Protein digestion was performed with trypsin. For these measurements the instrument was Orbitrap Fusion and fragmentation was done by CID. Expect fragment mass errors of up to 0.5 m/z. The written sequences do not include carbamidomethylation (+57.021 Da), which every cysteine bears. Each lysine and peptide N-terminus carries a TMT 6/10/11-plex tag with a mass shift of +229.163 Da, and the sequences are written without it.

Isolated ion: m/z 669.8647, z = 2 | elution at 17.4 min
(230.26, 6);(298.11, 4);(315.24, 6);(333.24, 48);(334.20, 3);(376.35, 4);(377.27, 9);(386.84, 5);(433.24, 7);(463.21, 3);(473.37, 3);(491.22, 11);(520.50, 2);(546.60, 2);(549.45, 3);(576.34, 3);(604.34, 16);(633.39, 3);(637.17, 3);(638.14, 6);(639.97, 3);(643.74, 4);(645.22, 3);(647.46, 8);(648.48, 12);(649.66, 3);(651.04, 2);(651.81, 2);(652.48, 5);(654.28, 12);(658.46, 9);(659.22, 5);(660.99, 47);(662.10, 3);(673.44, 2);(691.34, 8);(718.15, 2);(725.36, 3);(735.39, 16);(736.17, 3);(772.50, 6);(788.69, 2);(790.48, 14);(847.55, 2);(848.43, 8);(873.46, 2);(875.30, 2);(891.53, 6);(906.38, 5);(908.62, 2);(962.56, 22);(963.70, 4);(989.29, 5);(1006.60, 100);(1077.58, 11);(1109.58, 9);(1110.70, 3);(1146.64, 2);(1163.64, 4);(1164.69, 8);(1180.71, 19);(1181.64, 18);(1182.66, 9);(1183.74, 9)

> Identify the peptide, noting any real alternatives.
FNLSVTDASR (prob. 99%)

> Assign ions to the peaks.
333.24 → y3
648.48 → y6
735.39 → y7
848.43 → y8
962.56 → y9
377.27 → b1
491.22 → b2
604.34 → b3
691.34 → b4
790.48 → b5
891.53 → b6
1006.60 → b7
1077.58 → b8
1164.69 → b9
315.24 → y3-18
473.37 → b2-18
673.44 → b4-18
772.50 → b5-18
873.46 → b6-18
1146.64 → b9-18
576.34 → a3
660.99 → p-18^2
649.66 → y6+i
963.70 → y9+i

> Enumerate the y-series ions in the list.
y3, y6, y7, y8 and y9.

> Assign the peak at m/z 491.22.
m/z 491.22 represents b2, namely the first 2 residues (FN), charge 1+.